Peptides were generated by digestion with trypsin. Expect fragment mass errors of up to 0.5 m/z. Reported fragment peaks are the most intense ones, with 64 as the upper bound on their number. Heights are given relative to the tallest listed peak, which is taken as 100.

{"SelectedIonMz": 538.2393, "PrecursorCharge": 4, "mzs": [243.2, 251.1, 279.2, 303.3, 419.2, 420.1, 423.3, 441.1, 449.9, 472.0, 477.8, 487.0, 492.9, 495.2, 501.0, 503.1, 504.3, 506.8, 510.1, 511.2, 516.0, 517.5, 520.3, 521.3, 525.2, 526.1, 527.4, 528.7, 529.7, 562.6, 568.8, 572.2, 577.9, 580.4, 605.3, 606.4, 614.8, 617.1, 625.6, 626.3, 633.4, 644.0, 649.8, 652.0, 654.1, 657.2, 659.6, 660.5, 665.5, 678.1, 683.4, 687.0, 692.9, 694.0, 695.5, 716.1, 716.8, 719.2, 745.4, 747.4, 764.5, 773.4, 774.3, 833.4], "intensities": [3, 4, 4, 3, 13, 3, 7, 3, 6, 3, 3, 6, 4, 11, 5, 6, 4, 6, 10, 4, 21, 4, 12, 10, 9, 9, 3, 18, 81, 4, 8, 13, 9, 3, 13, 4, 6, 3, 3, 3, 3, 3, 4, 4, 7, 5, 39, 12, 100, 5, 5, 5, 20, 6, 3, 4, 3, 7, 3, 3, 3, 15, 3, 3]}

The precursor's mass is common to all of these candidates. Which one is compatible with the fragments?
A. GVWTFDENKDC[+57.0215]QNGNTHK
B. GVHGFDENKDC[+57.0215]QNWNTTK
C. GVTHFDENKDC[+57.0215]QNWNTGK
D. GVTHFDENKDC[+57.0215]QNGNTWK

The peptide is GVTHFDENKDC[+57.0215]QNWNTGK (C). Matched b and y ion counts: 2 for A, 7 for B, 17 for C and 15 for D.

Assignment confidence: 99%
Labelled peaks:
m/z 665.5: y16^3+
m/z 516.0: b13^3+
m/z 773.4: b13^2+
m/z 572.2: b10^2+
m/z 605.3: y5
m/z 419.2: y4
m/z 577.9: b14^3+
m/z 719.2: y6
m/z 657.2: b6
m/z 606.4: y5 isotope
m/z 420.1: y4 isotope